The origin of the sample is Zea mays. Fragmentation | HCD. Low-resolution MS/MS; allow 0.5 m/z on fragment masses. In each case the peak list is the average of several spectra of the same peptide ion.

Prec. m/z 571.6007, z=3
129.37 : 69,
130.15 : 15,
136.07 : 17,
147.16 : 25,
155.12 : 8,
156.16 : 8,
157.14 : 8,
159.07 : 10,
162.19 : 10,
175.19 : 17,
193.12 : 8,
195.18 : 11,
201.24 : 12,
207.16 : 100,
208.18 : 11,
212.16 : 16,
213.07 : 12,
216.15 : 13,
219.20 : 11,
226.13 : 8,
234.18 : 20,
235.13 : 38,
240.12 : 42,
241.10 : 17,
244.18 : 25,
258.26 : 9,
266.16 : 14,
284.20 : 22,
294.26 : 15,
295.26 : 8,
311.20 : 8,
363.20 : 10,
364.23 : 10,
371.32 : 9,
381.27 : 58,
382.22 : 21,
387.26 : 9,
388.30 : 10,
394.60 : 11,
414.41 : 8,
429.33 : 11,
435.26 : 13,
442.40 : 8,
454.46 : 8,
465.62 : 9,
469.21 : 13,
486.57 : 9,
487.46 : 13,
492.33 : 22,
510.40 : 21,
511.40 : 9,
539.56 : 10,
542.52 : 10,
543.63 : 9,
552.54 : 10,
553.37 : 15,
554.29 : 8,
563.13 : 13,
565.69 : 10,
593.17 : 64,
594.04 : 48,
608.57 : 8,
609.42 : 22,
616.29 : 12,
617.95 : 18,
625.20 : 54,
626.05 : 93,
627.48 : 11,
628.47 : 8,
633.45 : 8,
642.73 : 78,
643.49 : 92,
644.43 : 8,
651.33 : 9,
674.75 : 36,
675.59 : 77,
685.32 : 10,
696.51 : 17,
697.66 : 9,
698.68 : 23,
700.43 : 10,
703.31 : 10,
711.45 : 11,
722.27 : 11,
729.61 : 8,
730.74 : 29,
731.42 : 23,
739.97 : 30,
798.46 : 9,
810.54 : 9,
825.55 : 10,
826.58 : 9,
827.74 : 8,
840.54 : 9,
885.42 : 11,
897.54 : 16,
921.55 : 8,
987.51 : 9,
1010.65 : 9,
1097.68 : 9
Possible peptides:
1. SFDEHSLSNSVEPHK | secure
Chemical formula: C73H109N21O27
Calculated monoisotopic mass: 1711.7802 Da
Explained intensity: 29%
Cleavages seen: 12 of 14
Residues whose order the peaks leave open: S1-F2, D3-E4
What each peak is: 147.16 y1 | 207.16 a2 | 235.13 b2 | 240.12 b4++ | 266.16 y2-H2O | 284.20 y2 | 381.27 y3 | 382.22 y3 M+1 | 492.33 y4-H2O | 510.40 y4 | 511.40 y4 M+1 | 609.42 y5 | 616.29 b5 | 617.95 y11++ | 685.32 b6-H2O | 696.51 y6 | 697.66 y6 M+1 | 703.31 b6 | 739.97 y13++ | 810.54 y7 | 885.42 b8-H2O | 897.54 y8 | 1010.65 y9 | 1097.68 y10